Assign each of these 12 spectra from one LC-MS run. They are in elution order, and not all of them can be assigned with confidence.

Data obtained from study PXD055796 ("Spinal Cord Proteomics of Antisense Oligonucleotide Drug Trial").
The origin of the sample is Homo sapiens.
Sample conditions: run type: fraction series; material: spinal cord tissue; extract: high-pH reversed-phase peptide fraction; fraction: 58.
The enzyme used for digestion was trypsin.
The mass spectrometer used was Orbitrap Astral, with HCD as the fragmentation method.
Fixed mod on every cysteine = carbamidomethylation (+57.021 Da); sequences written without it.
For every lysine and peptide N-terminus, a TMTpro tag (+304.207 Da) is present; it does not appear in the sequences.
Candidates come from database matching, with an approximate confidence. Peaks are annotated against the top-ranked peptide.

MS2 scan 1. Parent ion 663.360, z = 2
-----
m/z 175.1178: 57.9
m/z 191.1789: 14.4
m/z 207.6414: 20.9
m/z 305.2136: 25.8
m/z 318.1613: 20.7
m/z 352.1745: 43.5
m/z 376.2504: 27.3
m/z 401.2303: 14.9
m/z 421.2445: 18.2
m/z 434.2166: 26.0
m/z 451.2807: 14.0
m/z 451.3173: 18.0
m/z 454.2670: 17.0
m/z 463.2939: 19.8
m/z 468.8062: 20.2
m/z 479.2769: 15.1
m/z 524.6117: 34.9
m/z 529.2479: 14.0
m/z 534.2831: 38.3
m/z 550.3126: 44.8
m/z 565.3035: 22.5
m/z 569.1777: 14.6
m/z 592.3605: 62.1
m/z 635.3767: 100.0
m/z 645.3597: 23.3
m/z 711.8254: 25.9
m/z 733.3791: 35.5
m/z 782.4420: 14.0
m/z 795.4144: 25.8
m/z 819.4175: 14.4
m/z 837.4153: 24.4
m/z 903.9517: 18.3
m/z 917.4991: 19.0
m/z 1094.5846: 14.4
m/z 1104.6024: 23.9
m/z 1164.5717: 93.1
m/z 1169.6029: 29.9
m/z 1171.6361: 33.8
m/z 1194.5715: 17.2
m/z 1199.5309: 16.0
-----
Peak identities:
175.1178 y1+ +R
376.2504 b1+ +A
733.3791 b4+ +ENN
917.4991 b6+ +LA
305.2136 intact tag
Candidate: AENNLAAYR (65%); alternatively something unlisted (35%)
Precursor neutral mass: 1324.705 Da

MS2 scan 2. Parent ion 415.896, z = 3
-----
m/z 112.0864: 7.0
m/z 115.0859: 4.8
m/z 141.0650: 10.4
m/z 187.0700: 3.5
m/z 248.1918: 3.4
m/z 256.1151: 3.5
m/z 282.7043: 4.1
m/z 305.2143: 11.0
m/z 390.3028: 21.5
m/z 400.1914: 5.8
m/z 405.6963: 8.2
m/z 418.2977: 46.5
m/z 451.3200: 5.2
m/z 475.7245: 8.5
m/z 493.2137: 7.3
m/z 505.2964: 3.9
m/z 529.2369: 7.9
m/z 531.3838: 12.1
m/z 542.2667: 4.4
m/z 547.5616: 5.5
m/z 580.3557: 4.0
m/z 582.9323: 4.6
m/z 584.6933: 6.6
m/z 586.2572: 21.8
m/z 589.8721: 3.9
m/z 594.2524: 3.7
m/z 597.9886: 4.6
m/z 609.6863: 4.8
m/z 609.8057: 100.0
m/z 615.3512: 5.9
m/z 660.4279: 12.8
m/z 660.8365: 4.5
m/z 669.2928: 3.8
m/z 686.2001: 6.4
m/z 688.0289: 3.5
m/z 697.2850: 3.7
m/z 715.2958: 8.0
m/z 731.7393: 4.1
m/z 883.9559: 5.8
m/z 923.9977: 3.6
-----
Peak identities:
400.1914 y3+ +E(-18.01)NR
529.2369 y4+ +E
586.2572 y5+ +G
715.2958 y6+ +E
418.2977 b1+ +L
531.3838 b2+ +L
660.4279 b3+ +E
256.1151 y4-H2O++
697.2850 y6-H2O+
405.6963 y7-H2O++
390.3028 a1+
112.0864 immonium R-NH3
305.2143 intact tag
Candidate: LLEGEE(-18.01)NR (70%); alternatively LLEGE(-18.01)ENR (20%); alternatively something unlisted (10%)
Positional isomers that this scan does not fully resolve.
From protein: Glial fibrillary acidic protein (GFAP, P14136); Precursor neutral mass: 1244.666 Da

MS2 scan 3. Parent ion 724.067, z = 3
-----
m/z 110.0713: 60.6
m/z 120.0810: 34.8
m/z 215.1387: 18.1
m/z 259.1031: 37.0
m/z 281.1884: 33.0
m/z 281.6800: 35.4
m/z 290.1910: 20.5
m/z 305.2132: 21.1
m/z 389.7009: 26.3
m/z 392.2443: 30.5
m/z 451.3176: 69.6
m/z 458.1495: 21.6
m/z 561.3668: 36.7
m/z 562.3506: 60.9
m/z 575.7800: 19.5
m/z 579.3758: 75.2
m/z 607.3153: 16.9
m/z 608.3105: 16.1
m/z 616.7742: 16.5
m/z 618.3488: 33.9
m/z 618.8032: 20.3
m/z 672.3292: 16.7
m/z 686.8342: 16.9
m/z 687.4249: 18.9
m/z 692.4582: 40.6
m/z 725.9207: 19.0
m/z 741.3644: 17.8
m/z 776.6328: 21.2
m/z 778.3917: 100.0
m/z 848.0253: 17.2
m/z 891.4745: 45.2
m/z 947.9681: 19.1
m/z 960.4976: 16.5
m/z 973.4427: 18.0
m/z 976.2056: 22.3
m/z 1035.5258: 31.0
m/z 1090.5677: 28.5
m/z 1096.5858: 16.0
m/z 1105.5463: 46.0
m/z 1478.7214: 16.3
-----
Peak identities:
451.3176 y1+ +K
579.3758 y2+ +Q
290.1910 y2++
692.4582 y3+ +I
392.2443 b1+ +S
778.3917 b4+ +QEE
891.4745 b5+ +L
1035.5258 b7+ +SG
1478.7214 b11+
561.3668 y2-H2O+
562.3506 y2-NH3+
281.6800 y2-NH3++
960.4976 b6-H2O+
259.1031 internal-SGN
305.2132 intact tag
Candidate: SQEELSGNSELIQK (99%)
Theoretical neutral mass: 2169.1774 Da; Share of listed intensity explained: 52%; Cleavages seen: 7 of 13; From protein: Protein NDRG2 (NDRG2, Q9UN36); Precursor neutral mass: 2169.179 Da; Order not fixed by the main ion series: Q2-E4, S6-G7, N8-L11

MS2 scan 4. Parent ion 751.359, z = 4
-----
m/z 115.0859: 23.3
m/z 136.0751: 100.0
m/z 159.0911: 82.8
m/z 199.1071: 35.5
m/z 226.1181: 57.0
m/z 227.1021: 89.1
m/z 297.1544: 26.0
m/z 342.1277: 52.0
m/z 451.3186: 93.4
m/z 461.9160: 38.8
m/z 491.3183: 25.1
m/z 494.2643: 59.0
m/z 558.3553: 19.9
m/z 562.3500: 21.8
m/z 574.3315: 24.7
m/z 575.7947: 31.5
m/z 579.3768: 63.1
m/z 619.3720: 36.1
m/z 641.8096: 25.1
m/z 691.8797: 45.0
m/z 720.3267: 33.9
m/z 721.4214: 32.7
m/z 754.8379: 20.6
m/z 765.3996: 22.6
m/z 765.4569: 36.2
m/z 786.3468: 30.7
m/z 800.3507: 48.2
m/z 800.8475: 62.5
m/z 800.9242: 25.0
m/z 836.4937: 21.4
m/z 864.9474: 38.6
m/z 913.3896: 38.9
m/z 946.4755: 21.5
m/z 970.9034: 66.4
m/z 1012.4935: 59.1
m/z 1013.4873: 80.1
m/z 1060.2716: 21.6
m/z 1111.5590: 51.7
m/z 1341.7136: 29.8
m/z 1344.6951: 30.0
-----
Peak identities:
451.3186 y1+ +K
579.3768 y2+ +Q
765.4569 y3+ +W
836.4937 y4+ +A
558.3553 b3+ +GPV
721.4214 b4+ +Y
494.2643 b6++ +HE
575.7947 b7++ +Y
720.3267 b9++ +CE
800.3507 b10++ +C
913.3896 b12++ +PE
970.9034 b13++ +D
562.3500 y2-NH3+
199.1071 internal-PE-CO
226.1181 internal-PQ
227.1021 internal-PE
297.1544 internal-PQA
342.1277 internal-PED
136.0751 immonium Y
159.0911 immonium W
800.8475 b10++ isotope
Candidate: GPVYHEYCECPEDPQAWQK via the M+1 peak (99%)
Theoretical neutral mass: 3000.4032 Da; Share of listed intensity explained: 62%; Cleavages seen: 12 of 18; From protein: Protein O-glucosyltransferase 3 (POGLUT3, Q7Z4H8); Precursor neutral mass: 3001.407 Da (M+1 peak); Order not fixed by the main ion series: G1-V3, H5-E6, C8-E9, P11-E12, P14-Q15

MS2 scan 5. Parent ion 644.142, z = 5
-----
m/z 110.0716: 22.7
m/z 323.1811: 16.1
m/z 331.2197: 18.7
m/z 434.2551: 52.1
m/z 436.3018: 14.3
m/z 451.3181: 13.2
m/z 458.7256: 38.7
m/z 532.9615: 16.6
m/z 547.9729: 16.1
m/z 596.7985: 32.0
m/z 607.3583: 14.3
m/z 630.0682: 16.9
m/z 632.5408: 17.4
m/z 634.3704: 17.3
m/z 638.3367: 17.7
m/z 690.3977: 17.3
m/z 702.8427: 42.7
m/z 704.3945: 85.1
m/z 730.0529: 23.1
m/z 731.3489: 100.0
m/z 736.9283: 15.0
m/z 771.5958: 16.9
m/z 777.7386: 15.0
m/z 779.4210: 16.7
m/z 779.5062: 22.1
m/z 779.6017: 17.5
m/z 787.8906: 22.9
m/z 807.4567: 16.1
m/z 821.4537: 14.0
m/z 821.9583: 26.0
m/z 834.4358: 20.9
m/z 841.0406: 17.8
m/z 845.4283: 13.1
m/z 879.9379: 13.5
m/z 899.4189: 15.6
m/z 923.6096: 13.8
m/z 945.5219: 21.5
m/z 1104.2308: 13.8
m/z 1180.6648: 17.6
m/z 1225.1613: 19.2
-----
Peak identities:
331.2197 y2+ +RR
458.7256 y7++
596.7985 y9++ +YI
702.8427 y11++ +PD
731.3489 y12++ +G
787.8906 y13++ +I
434.2551 b1+ +E
845.4283 b5+
704.3945 b10++
821.4537 b12++ +PH
547.9729 b12+++
899.4189 y7-NH3+
110.0716 immonium H
821.9583 b12++ isotope
Candidate: EPNAEVPRPIPHIGPDYIPTEEERR via the M+1 peak (90%)
Theoretical neutral mass: 3214.6696 Da; Share of listed intensity explained: 53%; Cleavages seen: 9 of 24; From protein: OCIA domain-containing protein 1 (OCIAD1, Q9NX40); Precursor neutral mass: 3215.674 Da (M+1 peak); Order not fixed by the main ion series: P2-E5, V6-I10, P11-H12, P15-D16, Y17-I18, P19-E23

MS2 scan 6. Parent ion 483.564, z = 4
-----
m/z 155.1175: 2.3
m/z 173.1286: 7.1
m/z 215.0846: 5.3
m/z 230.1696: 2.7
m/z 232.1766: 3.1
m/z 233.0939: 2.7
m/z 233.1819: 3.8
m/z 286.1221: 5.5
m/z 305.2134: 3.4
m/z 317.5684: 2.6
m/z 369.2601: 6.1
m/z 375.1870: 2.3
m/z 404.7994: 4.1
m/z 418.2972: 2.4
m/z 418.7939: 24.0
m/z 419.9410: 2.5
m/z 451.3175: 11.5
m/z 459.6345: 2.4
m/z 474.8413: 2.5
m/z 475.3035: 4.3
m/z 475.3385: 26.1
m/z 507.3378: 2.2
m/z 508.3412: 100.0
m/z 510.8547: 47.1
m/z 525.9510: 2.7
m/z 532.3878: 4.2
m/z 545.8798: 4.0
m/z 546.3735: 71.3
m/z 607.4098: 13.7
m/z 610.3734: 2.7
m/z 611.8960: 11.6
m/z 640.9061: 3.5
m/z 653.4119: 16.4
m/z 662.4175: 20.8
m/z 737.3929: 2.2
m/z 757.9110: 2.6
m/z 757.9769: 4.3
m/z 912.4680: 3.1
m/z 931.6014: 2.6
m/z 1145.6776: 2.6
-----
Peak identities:
451.3175 y1+ +K
508.3412 y2+ +G
607.4098 y3+ +V
369.2601 b1++ +K
418.7939 b2++ +V
475.3385 b3++ +I
510.8547 b4++ +A
546.3735 b5++ +A
611.8960 b6++ +M
662.4175 b7++ +T
653.4119 b7-H2O++
215.0846 internal-MT-H2O
233.0939 internal-MT
305.2134 intact tag
Candidate: KVIAAMTVGK via the M+1 peak (99%)
Theoretical neutral mass: 1929.2267 Da; Share of listed intensity explained: 81%; Cleavages seen: 9 of 9; From protein: AP-2 complex subunit beta (AP2B1, P63010); Precursor neutral mass: 1930.227 Da (M+1 peak); Order not fixed by the main ion series: none

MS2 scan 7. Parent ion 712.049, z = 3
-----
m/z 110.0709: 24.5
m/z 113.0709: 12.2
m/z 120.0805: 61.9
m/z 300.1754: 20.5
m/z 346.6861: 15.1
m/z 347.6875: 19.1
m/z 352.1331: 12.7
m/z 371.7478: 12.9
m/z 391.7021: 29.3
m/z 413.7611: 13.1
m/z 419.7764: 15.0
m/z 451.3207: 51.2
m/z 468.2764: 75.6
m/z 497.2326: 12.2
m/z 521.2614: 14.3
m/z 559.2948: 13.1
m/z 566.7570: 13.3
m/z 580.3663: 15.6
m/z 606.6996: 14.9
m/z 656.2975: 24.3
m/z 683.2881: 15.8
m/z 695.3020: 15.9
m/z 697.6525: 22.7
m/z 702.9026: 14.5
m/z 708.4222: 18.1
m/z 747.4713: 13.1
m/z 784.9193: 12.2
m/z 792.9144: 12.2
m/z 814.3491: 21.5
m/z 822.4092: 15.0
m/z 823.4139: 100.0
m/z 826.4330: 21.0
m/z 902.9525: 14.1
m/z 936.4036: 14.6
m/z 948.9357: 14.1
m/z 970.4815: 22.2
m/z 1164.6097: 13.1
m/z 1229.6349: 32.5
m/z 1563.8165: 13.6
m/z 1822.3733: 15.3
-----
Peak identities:
451.3207 y1+ +K
580.3663 y2+ +E
468.2764 b1+ +Y
823.4139 b4+ +PEE
970.4815 b5+ +F
120.0805 immonium F
Candidate: YPEEFALRDQ(+0.98)EK (45%); alternatively YPEEFALRDQEK via the M+1 peak (40%)
The extra dalton could be deamidation or an isotope peak.
From protein: 6-phosphofructo-2-kinase/fructose-2,6-bisphosphatase 2 (PFKFB2, O60825); Precursor neutral mass: 2133.125 Da

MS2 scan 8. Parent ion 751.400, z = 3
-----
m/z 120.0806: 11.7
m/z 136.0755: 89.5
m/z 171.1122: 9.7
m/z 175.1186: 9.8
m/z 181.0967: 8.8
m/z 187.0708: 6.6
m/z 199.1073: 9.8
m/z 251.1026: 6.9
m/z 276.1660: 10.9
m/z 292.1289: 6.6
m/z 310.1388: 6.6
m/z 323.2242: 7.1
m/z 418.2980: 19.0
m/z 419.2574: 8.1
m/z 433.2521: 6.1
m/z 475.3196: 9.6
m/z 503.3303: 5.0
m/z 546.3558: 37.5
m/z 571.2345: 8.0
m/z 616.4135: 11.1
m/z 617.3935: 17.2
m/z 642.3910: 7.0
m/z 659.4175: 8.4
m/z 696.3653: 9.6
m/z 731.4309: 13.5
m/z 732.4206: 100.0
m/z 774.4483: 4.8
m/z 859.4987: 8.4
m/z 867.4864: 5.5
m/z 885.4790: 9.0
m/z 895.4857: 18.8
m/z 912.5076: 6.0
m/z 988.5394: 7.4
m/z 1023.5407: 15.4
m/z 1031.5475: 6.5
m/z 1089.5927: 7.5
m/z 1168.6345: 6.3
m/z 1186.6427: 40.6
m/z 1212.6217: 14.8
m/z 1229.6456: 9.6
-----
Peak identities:
175.1186 y1+ +R
276.1660 y2+ +T
433.2521 y3+ +R(+0.98)
659.4175 y5+ +IL
774.4483 y6+ +D
1031.5475 y8+ +EQ
1229.6456 y10+ +PT
418.2980 b1+ +I
475.3196 b2+ +G
546.3558 b3+ +A
617.3935 b4+ +A
732.4206 b5+ +D
895.4857 b6+ +Y
1023.5407 b7+ +Q
642.3910 y5-NH3+
885.4790 y7-NH3+
1212.6217 y10-NH3+
867.4864 a6+
171.1122 internal-PT-CO
181.0967 internal-PT-H2O
187.0708 internal-AD
199.1073 internal-PT
292.1289 internal-YQ
571.2345 internal-PTEQD
136.0755 immonium Y
Candidate: IGAADYQPTEQDILR(+0.98)TR (90%)
Theoretical neutral mass: 2251.1769 Da; Share of listed intensity explained: 74%; Cleavages seen: 13 of 16; From protein: Guanine nucleotide-binding protein G(o) subunit alpha (GNAO1, P09471); Precursor neutral mass: 2251.178 Da; Order not fixed by the main ion series: P8-T9, E10-Q11

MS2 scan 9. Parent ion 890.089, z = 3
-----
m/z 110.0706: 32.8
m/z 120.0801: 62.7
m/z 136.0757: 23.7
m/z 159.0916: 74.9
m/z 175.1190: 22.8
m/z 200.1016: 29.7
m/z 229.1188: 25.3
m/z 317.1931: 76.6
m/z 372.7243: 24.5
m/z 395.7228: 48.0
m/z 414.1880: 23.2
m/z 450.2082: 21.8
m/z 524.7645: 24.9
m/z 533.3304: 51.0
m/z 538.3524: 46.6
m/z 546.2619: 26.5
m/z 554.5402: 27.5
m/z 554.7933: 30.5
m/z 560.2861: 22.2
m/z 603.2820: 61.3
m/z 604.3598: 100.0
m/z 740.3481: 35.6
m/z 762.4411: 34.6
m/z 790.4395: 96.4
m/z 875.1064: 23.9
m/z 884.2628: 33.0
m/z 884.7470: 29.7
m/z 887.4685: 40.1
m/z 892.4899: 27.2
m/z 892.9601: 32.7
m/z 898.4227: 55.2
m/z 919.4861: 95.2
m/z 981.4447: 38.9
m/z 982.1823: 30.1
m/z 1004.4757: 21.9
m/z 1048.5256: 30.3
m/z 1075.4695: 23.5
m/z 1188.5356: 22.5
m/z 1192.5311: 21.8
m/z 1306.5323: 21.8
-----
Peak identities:
175.1190 y1+ +R
317.1931 y3+ +AA
546.2619 y5+ +ND
603.2820 y6+ +G
740.3481 y7+ +H
414.1880 y8++ +S
898.4227 y9+ +A
1192.5311 y11+ +FM(+15.99)
533.3304 b2+ +LD
604.3598 b3+ +A
790.4395 b4+ +W
919.4861 b5+ +E
1048.5256 b6+ +E
981.4447 y10-CH4SO+
762.4411 a4+
200.1016 internal-AQ
229.1188 internal-VE
110.0706 immonium H
120.0801 immonium F
159.0916 immonium W
Candidate: LDAWEEAQVEFM(+15.99)ASHGNDAAR via the M+1 peak (99%)
Theoretical neutral mass: 2666.2356 Da; Share of listed intensity explained: 63%; Cleavages seen: 13 of 20; From protein: Arf-GAP with dual PH domain-containing protein 1 (ADAP1, O75689); Precursor neutral mass: 2667.245 Da (M+1 peak); Order not fixed by the main ion series: L1-D2, A7-E10, F11-M12, N17-D18

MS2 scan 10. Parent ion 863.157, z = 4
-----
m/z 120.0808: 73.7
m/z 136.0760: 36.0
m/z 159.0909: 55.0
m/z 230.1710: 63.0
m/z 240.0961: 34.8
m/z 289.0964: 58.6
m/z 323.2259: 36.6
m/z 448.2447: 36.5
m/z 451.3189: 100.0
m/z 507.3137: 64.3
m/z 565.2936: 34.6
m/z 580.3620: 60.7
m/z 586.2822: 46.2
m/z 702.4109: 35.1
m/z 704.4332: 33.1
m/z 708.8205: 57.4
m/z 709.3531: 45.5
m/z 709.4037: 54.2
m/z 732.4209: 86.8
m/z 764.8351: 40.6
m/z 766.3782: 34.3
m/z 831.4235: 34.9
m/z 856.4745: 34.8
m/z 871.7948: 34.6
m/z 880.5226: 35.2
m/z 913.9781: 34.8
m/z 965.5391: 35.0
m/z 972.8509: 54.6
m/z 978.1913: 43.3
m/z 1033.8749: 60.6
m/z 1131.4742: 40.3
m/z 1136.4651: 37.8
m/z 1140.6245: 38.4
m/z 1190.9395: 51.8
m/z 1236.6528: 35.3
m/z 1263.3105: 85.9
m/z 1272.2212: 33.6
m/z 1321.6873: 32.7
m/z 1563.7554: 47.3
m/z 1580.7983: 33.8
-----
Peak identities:
451.3189 y1+ +K
580.3620 y2+ +E
709.4037 y3+ +E
856.4745 y4+ +F
507.3137 b2+ +TT
732.4209 b4+ +PQ
120.0808 immonium F
136.0760 immonium Y
Candidate: TTPQYM(+15.99)ENMEQVFEQCQQFEEK via the M+1 peak (80%); alternatively TTPQYMENM(+15.99)EQVFEQCQQFEEK via the M+1 peak (10%)
Positional isomers that this scan does not fully resolve.
From protein: Protein kinase C and casein kinase substrate in neurons protein 1 (PACSIN1, Q9BY11); Precursor neutral mass: 3448.599 Da (M+1 peak)

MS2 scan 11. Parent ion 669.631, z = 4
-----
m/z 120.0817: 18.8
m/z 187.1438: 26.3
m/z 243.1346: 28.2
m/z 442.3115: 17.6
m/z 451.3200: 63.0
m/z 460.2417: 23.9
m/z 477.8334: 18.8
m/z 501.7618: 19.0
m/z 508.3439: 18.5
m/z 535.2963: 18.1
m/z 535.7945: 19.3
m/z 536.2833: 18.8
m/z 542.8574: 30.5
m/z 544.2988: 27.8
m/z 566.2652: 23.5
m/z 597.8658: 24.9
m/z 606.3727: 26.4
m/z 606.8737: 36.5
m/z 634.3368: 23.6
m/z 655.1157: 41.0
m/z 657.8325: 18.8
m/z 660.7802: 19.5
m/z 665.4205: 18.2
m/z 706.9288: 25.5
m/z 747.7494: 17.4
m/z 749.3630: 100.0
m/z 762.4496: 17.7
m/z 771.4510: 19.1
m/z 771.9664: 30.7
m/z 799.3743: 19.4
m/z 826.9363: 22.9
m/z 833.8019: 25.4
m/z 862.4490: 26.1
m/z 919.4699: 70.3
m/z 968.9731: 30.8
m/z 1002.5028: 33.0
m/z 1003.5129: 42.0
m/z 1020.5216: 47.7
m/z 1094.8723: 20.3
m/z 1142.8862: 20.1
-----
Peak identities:
451.3200 y1+ +K
442.3115 y2++ +K
477.8334 y3++ +A
606.8737 y5++ +EE
706.9288 y7++ +SL
771.4510 y8++ +E
634.3368 b3+ +VDD
749.3630 b4+ +D
862.4490 b5+ +L
919.4699 b6+ +G
1020.5216 b7+ +T
597.8658 y5-H2O++
762.4496 y8-H2O++
1002.5028 b7-H2O+
243.1346 internal-IE
1003.5129 b7-H2O+ isotope
Candidate: VDDDLGTIESLEEAKK via the M+1 peak (99%)
Theoretical neutral mass: 2673.4894 Da; Share of listed intensity explained: 52%; Cleavages seen: 11 of 15; From protein: Myosin-10 (MYH10, P35580); Precursor neutral mass: 2674.495 Da (M+1 peak); Order not fixed by the main ion series: V1-D3, S10-L11

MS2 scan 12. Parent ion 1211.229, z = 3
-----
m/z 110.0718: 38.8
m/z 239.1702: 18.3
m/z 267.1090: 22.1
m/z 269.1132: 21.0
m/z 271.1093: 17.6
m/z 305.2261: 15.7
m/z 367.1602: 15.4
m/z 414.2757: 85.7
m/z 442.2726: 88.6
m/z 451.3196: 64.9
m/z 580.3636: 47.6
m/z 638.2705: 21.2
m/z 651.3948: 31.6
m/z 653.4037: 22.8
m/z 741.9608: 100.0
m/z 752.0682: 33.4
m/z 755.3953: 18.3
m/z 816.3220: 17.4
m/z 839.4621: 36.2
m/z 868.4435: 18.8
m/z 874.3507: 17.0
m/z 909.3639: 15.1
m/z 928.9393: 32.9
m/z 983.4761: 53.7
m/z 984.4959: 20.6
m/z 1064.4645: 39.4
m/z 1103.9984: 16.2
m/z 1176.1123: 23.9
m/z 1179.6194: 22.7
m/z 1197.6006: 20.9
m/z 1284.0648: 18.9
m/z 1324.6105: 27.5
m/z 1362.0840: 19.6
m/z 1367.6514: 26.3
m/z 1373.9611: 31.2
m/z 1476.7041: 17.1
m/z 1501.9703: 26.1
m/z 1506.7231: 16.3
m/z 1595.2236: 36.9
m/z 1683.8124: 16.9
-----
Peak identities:
451.3196 y1+ +K
580.3636 y2+ +E
651.3948 y3+ +A
1197.6006 y7+
442.2726 b1+ +H
868.4435 b5+
983.4761 b6+ +D
1367.6514 b10+
414.2757 a1+
110.0718 immonium H
Candidate: HPEAEDPSAEHPWCAWDICEAWAEK via the M+2 peak (90%)
Theoretical neutral mass: 3628.6637 Da; Share of listed intensity explained: 39%; Cleavages seen: 8 of 24; From protein: Guanine nucleotide-binding protein-like 1 (GNL1, P36915); Precursor neutral mass: 3630.665 Da (M+2 peak); Order not fixed by the main ion series: P2-E5, P7-E10, H11-I18, C19-W22